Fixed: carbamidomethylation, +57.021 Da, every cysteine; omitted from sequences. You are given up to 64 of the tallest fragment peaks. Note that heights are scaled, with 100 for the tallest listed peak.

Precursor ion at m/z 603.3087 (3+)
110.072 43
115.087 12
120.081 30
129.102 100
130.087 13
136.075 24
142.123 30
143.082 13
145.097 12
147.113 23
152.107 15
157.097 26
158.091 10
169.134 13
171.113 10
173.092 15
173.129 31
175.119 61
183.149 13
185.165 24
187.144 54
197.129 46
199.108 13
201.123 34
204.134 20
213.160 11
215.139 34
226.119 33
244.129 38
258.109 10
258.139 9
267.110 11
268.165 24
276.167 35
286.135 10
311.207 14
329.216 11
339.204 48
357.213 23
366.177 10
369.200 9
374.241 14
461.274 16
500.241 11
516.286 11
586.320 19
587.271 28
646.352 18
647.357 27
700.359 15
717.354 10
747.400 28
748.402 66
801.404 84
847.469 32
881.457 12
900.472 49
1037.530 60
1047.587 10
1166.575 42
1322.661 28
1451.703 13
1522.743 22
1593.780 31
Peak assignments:
175.119	y1
369.200	y3
500.241	y4
587.271	y5
700.359	y6
801.404	y7
900.472	y8
1037.530	y9
1166.575	y10
1322.661	y12
1451.703	y13
1522.743	y14
1593.780	y15
215.139	b2
357.213	b4
158.091	y1-NH3
717.354	y13-H2O++
197.129	b2-H2O
268.165	b3-H2O
339.204	b4-H2O
187.144	a2
329.216	a4
115.087	int(AA-CO)
129.102	int(GV-CO)
143.082	int(AA)
145.097	int(TA-CO)
157.097	int(GV)
173.092	int(TA)
173.129	int(VT-CO)
201.123	int(VT)
226.119	int(TAA-H2O)
244.129	int(TAA)
258.109	int(AEG)
267.110	int(EH)
366.177	int(VEH)
110.072	Imm-H
First choice: LTAAEGVEHVTISMGHR
Probability correct: 99%
Could also be: none
Mods: none
Precursor mass error: -0.2 ppm
Bonds covered: 13 of 16
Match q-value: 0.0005
Precursor neutral mass: 1806.904 Da

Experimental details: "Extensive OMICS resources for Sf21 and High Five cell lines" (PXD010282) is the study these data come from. The study's record names Spodoptera frugiperda and Trichoplusia ni. Recorded for this sample: strain: Sf21; material: cells; extract: tryptic peptides, high pH reversed-phase prefractionated; method: MaxQuant Andromeda peak list, HCD FTMS. The digesting enzyme was trypsin. Fragment peaks have been charge-reduced to 1+ wherever their charge could be determined.